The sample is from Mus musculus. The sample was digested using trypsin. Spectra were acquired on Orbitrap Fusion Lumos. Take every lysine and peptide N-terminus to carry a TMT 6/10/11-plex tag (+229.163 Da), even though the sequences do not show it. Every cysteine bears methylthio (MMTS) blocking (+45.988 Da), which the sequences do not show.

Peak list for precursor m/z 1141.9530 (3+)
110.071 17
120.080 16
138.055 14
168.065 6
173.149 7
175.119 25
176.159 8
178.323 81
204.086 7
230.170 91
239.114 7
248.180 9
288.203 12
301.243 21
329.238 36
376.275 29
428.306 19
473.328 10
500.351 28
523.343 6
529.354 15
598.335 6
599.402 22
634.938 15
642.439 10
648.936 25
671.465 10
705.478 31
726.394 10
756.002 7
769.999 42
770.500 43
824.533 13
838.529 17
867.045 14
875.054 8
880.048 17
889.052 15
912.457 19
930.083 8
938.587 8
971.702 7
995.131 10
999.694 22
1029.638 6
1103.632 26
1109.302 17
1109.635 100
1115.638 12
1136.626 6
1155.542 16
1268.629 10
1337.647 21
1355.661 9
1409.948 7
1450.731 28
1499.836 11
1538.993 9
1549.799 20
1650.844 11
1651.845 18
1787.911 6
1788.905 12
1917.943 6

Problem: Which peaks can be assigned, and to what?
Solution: 110.071 = imm H | 120.080 = imm F | 175.119 = y1 | 230.170 = intact tag | 239.114 = internal HT | 301.243 = a1 | 329.238 = b1 | 428.306 = b2 | 500.351 = b5++ | 529.354 = b3 | 598.335 = y4 | 599.402 = b7++ | 642.439 = b4 | 648.936 = b8++ | 671.465 = internal VTLK | 705.478 = b9++ | 726.394 = y5 | 769.999 = b10++ | 770.500 = b10++ M+1 | 838.529 = b11++ | 880.048 = b12-H2O++ | 889.052 = b12++ | 912.457 = y7 | 938.587 = b13++ | 971.702 = a5 | 995.131 = b14++ | 999.694 = b5 | 1029.638 = b15-H3PO4++ | 1109.302 = precursor-H3PO4+++ | 1155.542 = y9 | 1268.629 = y10 | 1337.647 = y11-H3PO4 | 1409.948 = b9 | 1450.731 = y12-H3PO4 | 1538.993 = b10 | 1549.799 = y13-H3PO4 | 1650.844 = y14-H3PO4 | 1651.845 = y14-H3PO4 M+1 | 1787.911 = y15-H3PO4 | 1788.905 = y15-H3PO4 M+1

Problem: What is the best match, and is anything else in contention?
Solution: VVTLKPTVLEHTVIS(ph)LNEGEQYLFR, probable